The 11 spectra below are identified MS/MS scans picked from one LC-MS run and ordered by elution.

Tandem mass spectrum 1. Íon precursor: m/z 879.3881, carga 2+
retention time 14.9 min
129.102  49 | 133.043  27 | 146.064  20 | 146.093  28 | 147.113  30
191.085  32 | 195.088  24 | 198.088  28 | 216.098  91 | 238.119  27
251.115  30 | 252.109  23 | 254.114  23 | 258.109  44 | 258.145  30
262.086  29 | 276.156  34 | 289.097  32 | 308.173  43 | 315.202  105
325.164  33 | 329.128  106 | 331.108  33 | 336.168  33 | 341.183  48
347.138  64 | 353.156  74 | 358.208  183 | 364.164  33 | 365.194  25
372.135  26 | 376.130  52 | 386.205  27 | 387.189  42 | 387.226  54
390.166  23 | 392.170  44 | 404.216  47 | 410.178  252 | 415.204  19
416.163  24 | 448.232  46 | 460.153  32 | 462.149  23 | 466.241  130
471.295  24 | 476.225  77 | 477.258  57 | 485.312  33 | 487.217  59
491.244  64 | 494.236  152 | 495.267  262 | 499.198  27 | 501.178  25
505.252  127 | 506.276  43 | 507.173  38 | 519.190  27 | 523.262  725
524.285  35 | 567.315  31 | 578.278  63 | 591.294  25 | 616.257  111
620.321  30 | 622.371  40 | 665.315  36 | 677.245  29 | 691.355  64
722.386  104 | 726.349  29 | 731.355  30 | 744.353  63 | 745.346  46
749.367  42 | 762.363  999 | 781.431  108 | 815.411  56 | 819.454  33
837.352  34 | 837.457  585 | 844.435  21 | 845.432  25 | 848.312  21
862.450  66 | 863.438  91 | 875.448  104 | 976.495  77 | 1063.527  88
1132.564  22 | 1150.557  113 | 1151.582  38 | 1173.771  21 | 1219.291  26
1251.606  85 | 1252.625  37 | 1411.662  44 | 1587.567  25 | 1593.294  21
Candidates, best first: {"MSQC[Carbamidomethyl]TSSTIPSSSQEK": "99%"}
Residues the ladder does not order: M1-Q3
Marked peaks: y1-H2O = 129.102 | imm. C(cam) = 133.043 | y1 = 147.113 | a2 = 191.085 | int. SQ-H2O = 198.088 | int. SQ = 216.098 | int. QE = 258.109 | y2-H2O = 258.145 | int. C[Carbamidomethyl]T = 262.086 | y2 = 276.156 | int. QC[Carbamidomethyl] = 289.097 | b3-H2O = 329.128 | b3 = 347.138 | int. SQC[Carbamidomethyl] = 376.130 | y3-H2O = 386.205 | y3-NH3 = 387.189 | y3 = 404.216 | int. PSSSQ = 487.217 | y4 = 491.244 | b4 = 507.173 | y10-H2O²⁺ = 523.262 | y5 = 578.278 | int. PSSSQE = 616.257 | y6 = 665.315 | b6-H2O = 677.245 | y7-H2O = 744.353 | y7 = 762.363 | y8 = 875.448 | y9 = 976.495 | y10 = 1063.527 | y11 = 1150.557 | y12 = 1251.606

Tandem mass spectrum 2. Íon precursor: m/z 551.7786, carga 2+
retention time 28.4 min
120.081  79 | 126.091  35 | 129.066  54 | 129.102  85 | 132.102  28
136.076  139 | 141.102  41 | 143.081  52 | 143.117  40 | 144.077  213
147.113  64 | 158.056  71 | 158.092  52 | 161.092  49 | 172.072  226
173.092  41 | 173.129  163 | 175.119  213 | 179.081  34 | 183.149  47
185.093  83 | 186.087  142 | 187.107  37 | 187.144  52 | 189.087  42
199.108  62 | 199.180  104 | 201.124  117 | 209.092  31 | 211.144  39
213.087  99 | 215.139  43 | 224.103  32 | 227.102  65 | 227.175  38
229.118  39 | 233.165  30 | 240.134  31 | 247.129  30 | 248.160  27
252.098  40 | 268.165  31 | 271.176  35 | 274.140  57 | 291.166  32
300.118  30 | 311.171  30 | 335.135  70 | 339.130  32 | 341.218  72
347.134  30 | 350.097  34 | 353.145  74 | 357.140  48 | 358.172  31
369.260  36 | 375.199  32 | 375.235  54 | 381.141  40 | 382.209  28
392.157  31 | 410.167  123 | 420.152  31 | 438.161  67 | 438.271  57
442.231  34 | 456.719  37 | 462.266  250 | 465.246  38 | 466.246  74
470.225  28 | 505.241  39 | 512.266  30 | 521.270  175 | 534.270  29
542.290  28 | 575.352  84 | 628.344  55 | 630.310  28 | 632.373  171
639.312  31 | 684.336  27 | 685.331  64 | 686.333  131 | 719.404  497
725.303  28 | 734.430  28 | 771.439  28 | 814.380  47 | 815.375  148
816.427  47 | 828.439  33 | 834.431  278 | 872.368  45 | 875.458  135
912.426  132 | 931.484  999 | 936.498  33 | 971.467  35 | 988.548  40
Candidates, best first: {"[Carbamyl]-QPDSGISSIR": "99%"}
Residues the ladder does not order: S8-I9
Marked peaks: a1 = 144.077 | y1-NH3 = 158.092 | b1 = 172.072 | int. IS-CO = 173.129 | y1 = 175.119 | int. PD-CO = 185.093 | int. IS = 201.124 | int. PD = 213.087 | b2-NH3 = 252.098 | y2-NH3 = 271.176 | int. PDS = 300.118 | int. PDSG = 357.140 | y3 = 375.235 | y4 = 462.266 | y9²⁺ = 466.246 | int. PDSGI = 470.225 | y5 = 575.352 | y6 = 632.373 | y7 = 719.404 | y8-H2O = 816.427 | y8 = 834.431 | y9 = 931.484

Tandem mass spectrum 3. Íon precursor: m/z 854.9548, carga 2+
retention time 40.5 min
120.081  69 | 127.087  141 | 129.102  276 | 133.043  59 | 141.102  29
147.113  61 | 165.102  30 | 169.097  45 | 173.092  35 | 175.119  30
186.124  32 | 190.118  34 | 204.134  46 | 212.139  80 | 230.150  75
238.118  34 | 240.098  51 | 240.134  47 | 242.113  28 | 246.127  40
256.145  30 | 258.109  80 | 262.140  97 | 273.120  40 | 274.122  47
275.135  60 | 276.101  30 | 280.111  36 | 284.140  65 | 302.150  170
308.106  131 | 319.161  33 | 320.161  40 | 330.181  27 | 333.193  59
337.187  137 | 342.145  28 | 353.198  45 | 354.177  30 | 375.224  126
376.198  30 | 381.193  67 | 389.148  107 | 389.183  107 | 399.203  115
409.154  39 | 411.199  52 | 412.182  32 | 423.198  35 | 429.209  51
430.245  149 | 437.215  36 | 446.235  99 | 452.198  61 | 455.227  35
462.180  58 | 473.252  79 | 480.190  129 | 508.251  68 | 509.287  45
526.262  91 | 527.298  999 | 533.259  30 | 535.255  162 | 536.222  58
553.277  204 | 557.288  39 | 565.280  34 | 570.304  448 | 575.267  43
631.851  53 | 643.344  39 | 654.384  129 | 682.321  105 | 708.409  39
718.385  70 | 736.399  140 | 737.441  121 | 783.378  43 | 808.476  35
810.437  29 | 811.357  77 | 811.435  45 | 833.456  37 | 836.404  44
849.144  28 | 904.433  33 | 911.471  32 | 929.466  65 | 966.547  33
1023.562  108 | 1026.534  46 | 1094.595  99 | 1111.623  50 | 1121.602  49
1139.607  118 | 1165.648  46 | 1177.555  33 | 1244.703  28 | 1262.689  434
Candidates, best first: {"[Carbamyl]-SSTKPAAGGTAPLPPWK": "90%", "SSTK[Carbamyl]PAAGGTAPLPPWK": "5%"}
Localization is not certain.
Residues the ladder does not order: S1-K4, G9-T10, P12-L13
Marked peaks for the first candidate: y1-H2O = 129.102 | y1 = 147.113 | int. PAA = 240.134 | y2 = 333.193 | int. PAAGG = 354.177 | int. PPW = 381.193 | b4-H2O = 429.209 | y3 = 430.245 | int. PAAGGT = 455.227 | y4-H2O = 509.287 | b5-H2O = 526.262 | y4 = 527.298 | y13²⁺ = 631.851 | y6 = 737.441 | y7 = 808.476 | y9 = 966.547 | y10 = 1023.562 | y11 = 1094.595 | y12 = 1165.648 | y13 = 1262.689

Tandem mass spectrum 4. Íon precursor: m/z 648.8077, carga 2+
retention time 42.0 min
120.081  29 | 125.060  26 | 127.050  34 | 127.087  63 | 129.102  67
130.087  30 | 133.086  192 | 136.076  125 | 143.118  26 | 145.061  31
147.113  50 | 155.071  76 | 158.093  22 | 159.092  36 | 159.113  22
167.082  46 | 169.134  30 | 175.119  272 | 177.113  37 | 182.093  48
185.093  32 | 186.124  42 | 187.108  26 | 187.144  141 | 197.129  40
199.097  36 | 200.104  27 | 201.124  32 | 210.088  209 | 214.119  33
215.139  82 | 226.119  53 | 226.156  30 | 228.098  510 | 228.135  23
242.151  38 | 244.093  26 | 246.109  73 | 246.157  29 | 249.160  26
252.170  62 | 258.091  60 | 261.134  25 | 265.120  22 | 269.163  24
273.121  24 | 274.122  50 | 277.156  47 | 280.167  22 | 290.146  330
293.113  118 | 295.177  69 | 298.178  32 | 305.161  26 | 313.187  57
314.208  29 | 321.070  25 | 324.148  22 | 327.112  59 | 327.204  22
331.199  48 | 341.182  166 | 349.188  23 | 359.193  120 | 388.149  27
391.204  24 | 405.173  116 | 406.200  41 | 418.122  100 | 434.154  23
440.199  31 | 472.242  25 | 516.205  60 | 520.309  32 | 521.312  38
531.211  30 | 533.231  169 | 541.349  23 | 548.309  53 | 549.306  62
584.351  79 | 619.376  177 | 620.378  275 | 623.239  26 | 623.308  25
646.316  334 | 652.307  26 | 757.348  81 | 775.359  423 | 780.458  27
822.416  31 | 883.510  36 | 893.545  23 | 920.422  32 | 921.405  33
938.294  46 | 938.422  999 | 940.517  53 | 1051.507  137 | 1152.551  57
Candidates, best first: {"[Carbamyl]-TTIYEIQDDR": "99%"}
Residues the ladder does not order: none
Marked peaks: imm. Y = 136.076 | b1 = 145.061 | y1-NH3 = 158.093 | y1 = 175.119 | int. TI-CO = 187.144 | int. TI-H2O = 197.129 | int. TI = 215.139 | b2-H2O = 228.098 | int. IQ = 242.151 | int. QD = 244.093 | b2 = 246.109 | int. IY-CO = 249.160 | int. YE-CO = 265.120 | y2-NH3 = 273.121 | int. IY = 277.156 | y2 = 290.146 | int. YE = 293.113 | a3 = 331.199 | b3-H2O = 341.182 | b3 = 359.193 | y3-NH3 = 388.149 | y3 = 405.173 | int. IYE = 406.200 | y4-NH3 = 516.205 | y4 = 533.231 | y5 = 646.316 | y6-H2O = 757.348 | y6 = 775.359 | y7 = 938.422 | y8 = 1051.507 | y9 = 1152.551

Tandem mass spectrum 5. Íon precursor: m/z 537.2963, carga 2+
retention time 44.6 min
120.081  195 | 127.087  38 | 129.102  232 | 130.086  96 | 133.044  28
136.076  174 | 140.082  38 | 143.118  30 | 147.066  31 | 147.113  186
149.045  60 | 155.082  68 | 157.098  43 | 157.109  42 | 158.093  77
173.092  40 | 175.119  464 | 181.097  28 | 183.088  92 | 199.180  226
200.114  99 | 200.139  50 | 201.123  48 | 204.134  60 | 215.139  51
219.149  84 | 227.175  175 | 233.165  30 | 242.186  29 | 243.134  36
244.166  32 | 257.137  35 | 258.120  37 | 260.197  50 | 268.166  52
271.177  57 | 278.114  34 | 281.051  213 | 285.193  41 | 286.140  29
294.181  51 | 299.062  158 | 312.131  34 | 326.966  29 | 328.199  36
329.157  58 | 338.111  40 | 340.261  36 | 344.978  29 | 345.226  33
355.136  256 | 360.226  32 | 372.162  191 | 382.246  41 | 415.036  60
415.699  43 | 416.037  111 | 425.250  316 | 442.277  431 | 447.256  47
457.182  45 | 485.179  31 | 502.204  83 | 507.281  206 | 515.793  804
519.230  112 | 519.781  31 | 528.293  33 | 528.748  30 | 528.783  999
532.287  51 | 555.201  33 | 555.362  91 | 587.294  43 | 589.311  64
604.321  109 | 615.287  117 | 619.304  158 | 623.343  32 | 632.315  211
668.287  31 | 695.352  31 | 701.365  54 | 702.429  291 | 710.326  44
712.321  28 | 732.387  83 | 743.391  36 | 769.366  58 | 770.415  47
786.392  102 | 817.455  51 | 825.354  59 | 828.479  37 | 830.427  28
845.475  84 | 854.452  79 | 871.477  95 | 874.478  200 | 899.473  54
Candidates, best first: {"[Carbamyl]-RGDFIPGLR": "99%"}
Residues the ladder does not order: none
Marked peaks: imm. F = 120.081 | int. PG-CO = 127.087 | int. PG = 155.082 | y1-H2O = 157.109 | y1-NH3 = 158.093 | y1 = 175.119 | b1 = 200.114 | b2 = 257.137 | int. IPG = 268.166 | y2-NH3 = 271.177 | y3-NH3 = 328.199 | y3 = 345.226 | b3-NH3 = 355.136 | b3 = 372.162 | y4-NH3 = 425.250 | y4 = 442.277 | b4-NH3 = 502.204 | b4 = 519.230 | precursor-H2O²⁺ = 528.293 | precursor-NH3²⁺ = 528.783 | y5 = 555.362 | a5 = 604.321 | b5-NH3 = 615.287 | b5 = 632.315 | y6 = 702.429 | b7-NH3 = 769.366 | b7 = 786.392 | y7 = 817.455 | a8 = 871.477 | y8 = 874.478 | b8 = 899.473

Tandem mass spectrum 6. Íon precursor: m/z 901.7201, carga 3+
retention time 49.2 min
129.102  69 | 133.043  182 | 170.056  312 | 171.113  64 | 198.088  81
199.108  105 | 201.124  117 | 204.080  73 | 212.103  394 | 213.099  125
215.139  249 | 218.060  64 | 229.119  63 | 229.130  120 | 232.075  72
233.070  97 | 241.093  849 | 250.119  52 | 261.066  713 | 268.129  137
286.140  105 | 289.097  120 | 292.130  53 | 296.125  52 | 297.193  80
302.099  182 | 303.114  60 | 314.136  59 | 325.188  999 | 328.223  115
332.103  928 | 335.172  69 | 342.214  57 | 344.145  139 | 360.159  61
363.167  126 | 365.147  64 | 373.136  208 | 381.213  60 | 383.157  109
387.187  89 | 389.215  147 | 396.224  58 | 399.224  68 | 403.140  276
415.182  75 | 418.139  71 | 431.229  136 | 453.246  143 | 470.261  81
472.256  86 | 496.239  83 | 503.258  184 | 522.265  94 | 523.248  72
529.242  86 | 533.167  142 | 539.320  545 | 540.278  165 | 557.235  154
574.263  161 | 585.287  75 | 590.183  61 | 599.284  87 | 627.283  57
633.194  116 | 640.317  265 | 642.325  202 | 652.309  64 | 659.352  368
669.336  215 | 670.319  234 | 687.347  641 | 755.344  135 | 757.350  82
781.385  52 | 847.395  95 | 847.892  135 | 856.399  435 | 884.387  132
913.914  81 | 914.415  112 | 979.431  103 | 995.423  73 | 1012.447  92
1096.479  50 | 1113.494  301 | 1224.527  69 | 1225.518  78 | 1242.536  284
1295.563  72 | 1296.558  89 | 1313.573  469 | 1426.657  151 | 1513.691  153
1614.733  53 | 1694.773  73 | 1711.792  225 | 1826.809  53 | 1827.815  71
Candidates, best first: {"[Carbamyl]-GC[Carbamidomethyl]AADDIMDPTSLAETQEDHNGGQK": "90%"}
Residues the ladder does not order: G1-C2, G22-K25
Marked peaks: y1-H2O = 129.102 | imm. C(cam) = 133.043 | a2 = 233.070 | b2 = 261.066 | int. PTS-H2O = 268.129 | int. PTS = 286.140 | int. DPT-H2O = 296.125 | int. ADD = 302.099 | int. C[Carbamidomethyl]AA = 303.114 | int. DPT = 314.136 | b3 = 332.103 | int. DDI = 344.145 | int. DIM = 360.159 | int. QED = 373.136 | y4 = 389.215 | int. PTSL = 399.224 | b4 = 403.140 | int. ADDI = 415.182 | int. C[Carbamidomethyl]AAD = 418.139 | int. PTSLA = 470.261 | y5 = 503.258 | b6 = 633.194 | y6 = 640.317 | y7 = 755.344 | y14²⁺ = 757.350 | y16-H2O²⁺ = 847.395 | y16-NH3²⁺ = 847.892 | y16²⁺ = 856.399 | y8 = 884.387 | y17²⁺ = 913.914 | y17²⁺+i = 914.415 | y18²⁺ = 979.431 | y9-NH3 = 995.423 | y9 = 1012.447 | y10 = 1113.494 | y11-H2O = 1224.527 | y11-NH3 = 1225.518 | y11 = 1242.536 | y12-H2O = 1295.563 | y12-NH3 = 1296.558 | y12 = 1313.573 | y13 = 1426.657 | y14 = 1513.691 | y15 = 1614.733 | y16-NH3 = 1694.773 | y16 = 1711.792 | y17 = 1826.809 | y17+i = 1827.815

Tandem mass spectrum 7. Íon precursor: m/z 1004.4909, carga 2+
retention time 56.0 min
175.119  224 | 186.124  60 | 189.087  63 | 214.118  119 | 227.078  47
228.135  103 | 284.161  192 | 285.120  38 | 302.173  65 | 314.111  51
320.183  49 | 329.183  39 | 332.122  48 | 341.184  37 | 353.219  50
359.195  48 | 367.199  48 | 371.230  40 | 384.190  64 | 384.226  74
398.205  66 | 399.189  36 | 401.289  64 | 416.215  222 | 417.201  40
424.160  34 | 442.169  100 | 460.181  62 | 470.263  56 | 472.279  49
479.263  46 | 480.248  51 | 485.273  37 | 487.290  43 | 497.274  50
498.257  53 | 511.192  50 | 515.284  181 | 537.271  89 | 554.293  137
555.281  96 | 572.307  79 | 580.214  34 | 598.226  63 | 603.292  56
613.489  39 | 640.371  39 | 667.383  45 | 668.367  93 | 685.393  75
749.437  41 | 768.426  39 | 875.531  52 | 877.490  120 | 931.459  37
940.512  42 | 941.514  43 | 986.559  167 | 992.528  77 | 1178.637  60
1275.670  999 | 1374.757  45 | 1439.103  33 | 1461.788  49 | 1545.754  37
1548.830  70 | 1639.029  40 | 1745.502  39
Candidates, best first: {"[Carbamyl]-GSGSQSSVPSVDQFTGVGIR": "99%"}
Residues the ladder does not order: G1-S4, S10-V11, F14-I19
Marked peaks: y1 = 175.119 | int. GVG = 214.118 | b3-H2O = 227.078 | int. SVP = 284.161 | b4-H2O = 314.111 | b4 = 332.122 | int. PSVD = 399.189 | b5-H2O = 442.169 | b5 = 460.181 | y7 = 749.437 | y8 = 877.490 | y9 = 992.528 | y11 = 1178.637 | y12 = 1275.670 | y13 = 1374.757 | y14 = 1461.788 | y15 = 1548.830

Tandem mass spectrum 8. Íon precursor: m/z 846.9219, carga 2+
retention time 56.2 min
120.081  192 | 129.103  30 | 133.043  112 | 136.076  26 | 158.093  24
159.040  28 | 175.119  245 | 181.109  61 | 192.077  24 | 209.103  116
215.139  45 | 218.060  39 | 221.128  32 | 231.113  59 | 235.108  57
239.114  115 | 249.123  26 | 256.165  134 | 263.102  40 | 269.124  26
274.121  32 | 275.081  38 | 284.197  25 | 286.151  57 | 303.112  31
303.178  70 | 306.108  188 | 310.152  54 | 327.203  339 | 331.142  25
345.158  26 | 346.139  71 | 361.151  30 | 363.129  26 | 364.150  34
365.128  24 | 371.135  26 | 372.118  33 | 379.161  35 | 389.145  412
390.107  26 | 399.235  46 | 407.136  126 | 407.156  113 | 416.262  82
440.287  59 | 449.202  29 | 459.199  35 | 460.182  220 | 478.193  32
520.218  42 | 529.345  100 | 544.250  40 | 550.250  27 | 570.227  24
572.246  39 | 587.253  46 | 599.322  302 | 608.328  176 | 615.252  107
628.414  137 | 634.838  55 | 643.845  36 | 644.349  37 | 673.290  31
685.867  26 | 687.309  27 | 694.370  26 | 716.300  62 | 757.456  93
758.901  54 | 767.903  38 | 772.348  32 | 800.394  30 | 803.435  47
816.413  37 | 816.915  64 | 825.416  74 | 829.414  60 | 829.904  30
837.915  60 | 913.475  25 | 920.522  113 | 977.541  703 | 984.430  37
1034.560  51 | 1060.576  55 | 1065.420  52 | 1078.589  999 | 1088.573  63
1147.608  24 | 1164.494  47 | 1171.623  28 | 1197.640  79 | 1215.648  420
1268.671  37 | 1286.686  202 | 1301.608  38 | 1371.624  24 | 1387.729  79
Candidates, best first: {"[Carbamyl]-DFTAHTGYEVLLQR": "99%"}
Residues the ladder does not order: none
Marked peaks: imm. F = 120.081 | imm. Y = 136.076 | y1-NH3 = 158.093 | b1 = 159.040 | y1 = 175.119 | int. AH-CO = 181.109 | int. AH = 209.103 | int. FT-CO = 221.128 | int. FT-H2O = 231.113 | int. HT = 239.114 | int. FT = 249.123 | y2-NH3 = 286.151 | y2 = 303.178 | b2 = 306.108 | int. TAH = 310.152 | a3 = 379.161 | b3-H2O = 389.145 | y3-NH3 = 399.235 | b3 = 407.156 | y3 = 416.262 | int. GYEV = 449.202 | int. HTGY = 459.199 | b4-H2O = 460.182 | b4 = 478.193 | y4 = 529.345 | a5 = 587.253 | y10-H2O²⁺ = 599.322 | y10²⁺ = 608.328 | b5 = 615.252 | y5 = 628.414 | y11-H2O²⁺ = 634.838 | y11²⁺ = 643.845 | y11²⁺+i = 644.349 | y12²⁺ = 694.370 | b6 = 716.300 | y6 = 757.456 | y13-H2O²⁺ = 758.901 | y13²⁺ = 767.903 | precursor-H2O²⁺ = 837.915 | y7 = 920.522 | y8 = 977.541 | y9-H2O = 1060.576 | b9 = 1065.420 | y9 = 1078.589 | b10 = 1164.494 | y10-H2O = 1197.640 | y10 = 1215.648 | y11-H2O = 1268.671 | y11 = 1286.686 | y12 = 1387.729

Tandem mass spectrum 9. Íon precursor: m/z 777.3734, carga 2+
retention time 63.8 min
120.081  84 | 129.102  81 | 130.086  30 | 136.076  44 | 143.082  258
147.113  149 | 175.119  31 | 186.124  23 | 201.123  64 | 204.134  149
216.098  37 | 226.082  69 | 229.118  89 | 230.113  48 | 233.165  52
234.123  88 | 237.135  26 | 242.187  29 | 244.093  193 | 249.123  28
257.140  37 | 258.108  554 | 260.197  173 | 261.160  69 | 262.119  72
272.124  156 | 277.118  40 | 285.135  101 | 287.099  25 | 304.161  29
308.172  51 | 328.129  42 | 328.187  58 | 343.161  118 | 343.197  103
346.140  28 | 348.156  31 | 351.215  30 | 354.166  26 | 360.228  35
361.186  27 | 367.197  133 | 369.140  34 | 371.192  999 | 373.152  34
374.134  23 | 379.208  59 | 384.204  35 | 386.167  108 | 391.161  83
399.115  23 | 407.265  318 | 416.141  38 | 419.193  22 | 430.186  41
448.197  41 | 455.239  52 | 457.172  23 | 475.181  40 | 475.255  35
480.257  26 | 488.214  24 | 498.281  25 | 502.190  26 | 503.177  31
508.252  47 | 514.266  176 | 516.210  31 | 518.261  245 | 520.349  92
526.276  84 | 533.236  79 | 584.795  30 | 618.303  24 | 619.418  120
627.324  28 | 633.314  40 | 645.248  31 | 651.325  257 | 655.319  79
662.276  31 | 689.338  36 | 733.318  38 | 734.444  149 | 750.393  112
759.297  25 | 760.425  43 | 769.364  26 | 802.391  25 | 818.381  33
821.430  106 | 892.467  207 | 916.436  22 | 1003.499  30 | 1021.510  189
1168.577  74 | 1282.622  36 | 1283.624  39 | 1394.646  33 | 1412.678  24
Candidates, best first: {"[Carbamyl]-VENFEAAVHFYGK": "99%"}
Residues the ladder does not order: none
Marked peaks: imm. F = 120.081 | y1-H2O = 129.102 | y1-NH3 = 130.086 | imm. Y = 136.076 | b1 = 143.082 | y1 = 147.113 | y2-H2O = 186.124 | y2 = 204.134 | b2 = 272.124 | int. AVH = 308.172 | int. FEA = 348.156 | y3 = 367.197 | b3-NH3 = 369.140 | int. EAAV = 371.192 | int. ENF-H2O = 373.152 | int. AAVH = 379.208 | int. VHF = 384.204 | b3 = 386.167 | int. ENF = 391.161 | int. FEAA = 419.193 | int. HFY = 448.197 | int. AVHF = 455.239 | y4 = 514.266 | b4-NH3 = 516.210 | b4 = 533.236 | y10²⁺ = 584.795 | b5-NH3 = 645.248 | y5 = 651.325 | b5 = 662.276 | b6 = 733.318 | y6 = 750.393 | y7 = 821.430 | y8 = 892.467 | y9-H2O = 1003.499 | y9 = 1021.510 | y10 = 1168.577 | y11 = 1282.622 | y11+i = 1283.624 | y12-NH3 = 1394.646

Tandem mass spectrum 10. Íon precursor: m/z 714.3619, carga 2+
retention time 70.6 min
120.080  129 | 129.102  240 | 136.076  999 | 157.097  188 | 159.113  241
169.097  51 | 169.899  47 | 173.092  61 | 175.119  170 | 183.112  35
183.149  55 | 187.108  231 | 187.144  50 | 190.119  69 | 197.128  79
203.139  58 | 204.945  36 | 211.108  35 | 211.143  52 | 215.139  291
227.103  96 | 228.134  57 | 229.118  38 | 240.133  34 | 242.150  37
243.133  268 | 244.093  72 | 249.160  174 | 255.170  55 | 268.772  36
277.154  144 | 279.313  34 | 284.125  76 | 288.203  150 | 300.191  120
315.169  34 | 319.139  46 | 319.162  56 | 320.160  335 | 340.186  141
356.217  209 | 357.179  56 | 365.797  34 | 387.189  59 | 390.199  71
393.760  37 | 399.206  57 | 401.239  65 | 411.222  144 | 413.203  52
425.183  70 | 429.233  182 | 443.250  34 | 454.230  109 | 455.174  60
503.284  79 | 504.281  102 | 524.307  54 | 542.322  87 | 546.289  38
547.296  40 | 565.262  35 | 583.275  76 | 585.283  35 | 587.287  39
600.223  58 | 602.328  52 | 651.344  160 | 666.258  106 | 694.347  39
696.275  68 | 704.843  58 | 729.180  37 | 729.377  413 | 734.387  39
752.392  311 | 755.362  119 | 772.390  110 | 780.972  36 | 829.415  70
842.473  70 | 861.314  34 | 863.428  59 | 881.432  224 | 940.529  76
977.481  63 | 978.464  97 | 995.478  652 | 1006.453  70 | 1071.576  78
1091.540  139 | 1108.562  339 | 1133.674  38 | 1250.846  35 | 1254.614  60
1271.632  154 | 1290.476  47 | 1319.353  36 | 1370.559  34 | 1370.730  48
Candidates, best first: {"[Carbamyl]-LYLNETFSELR": "99%"}
Residues the ladder does not order: S8-E9
Marked peaks: imm. F = 120.080 | a1 = 129.102 | imm. Y = 136.076 | b1 = 157.097 | y1 = 175.119 | int. EL-CO = 215.139 | int. LN = 228.134 | int. EL = 243.133 | int. NE = 244.093 | int. YL-CO = 249.160 | int. YL = 277.154 | y2 = 288.203 | b2 = 320.160 | int. LNE = 357.179 | y4 = 504.281 | y5 = 651.344 | y6-H2O = 734.387 | y6 = 752.392 | y7-H2O = 863.428 | y7 = 881.432 | y8 = 995.478 | y9-NH3 = 1091.540 | y9 = 1108.562 | y10 = 1271.632

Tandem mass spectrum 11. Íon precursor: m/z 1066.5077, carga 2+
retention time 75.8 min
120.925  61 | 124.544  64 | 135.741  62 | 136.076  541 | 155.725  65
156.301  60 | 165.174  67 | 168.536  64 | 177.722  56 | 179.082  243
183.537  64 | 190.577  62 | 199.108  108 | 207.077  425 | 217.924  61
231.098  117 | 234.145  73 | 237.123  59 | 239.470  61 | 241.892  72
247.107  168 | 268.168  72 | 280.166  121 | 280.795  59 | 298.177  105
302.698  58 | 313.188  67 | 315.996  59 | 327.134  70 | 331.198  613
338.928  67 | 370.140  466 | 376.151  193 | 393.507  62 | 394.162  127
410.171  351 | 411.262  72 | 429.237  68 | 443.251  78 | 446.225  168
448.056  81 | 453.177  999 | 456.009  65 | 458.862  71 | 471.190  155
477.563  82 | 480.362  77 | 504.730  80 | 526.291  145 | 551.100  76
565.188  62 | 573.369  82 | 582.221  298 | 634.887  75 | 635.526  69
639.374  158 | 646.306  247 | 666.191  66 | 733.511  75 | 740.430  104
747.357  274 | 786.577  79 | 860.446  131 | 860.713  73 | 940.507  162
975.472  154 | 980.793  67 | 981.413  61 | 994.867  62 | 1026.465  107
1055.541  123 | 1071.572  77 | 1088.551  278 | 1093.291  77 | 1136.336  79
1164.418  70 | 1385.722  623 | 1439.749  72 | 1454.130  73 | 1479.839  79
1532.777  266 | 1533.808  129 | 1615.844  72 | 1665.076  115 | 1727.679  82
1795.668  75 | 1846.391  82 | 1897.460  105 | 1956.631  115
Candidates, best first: {"[Carbamyl]-YYTEFPTVLDITAEDPSK": "99%"}
Residues the ladder does not order: P6-V8, A13-E14, S17-K18
Marked peaks: imm. Y = 136.076 | a1 = 179.082 | int. PT = 199.108 | b1 = 207.077 | int. TE = 231.098 | y2 = 234.145 | int. PTV-H2O = 280.166 | int. PTV = 298.177 | y3-H2O = 313.188 | y3 = 331.198 | b2 = 370.140 | int. YTE-H2O = 376.151 | int. YTE = 394.162 | int. PTVL = 411.262 | int. TVLD = 429.237 | int. LDIT = 443.251 | y4 = 446.225 | b3-H2O = 453.177 | b3 = 471.190 | int. PTVLD = 526.291 | b4-H2O = 582.221 | int. PTVLDI = 639.374 | y6 = 646.306 | y7 = 747.357 | y8 = 860.446 | y9 = 975.472 | b8-H2O = 1026.465 | y10 = 1088.551 | y13 = 1385.722 | y14 = 1532.777

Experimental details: Species of origin: Homo sapiens. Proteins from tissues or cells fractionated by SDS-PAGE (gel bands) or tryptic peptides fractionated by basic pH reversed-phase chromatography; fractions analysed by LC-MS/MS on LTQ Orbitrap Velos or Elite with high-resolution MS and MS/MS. Conditions of this sample: clinical group: histologically normal; time: adult; material: monocytes; extract: basic reversed-phase peptide fractionation; method: basic reversed-phase fractionation, LTQ Orbitrap Elite; fraction: 15. The enzyme used for digestion was trypsin. MS/MS fragmentation: HCD.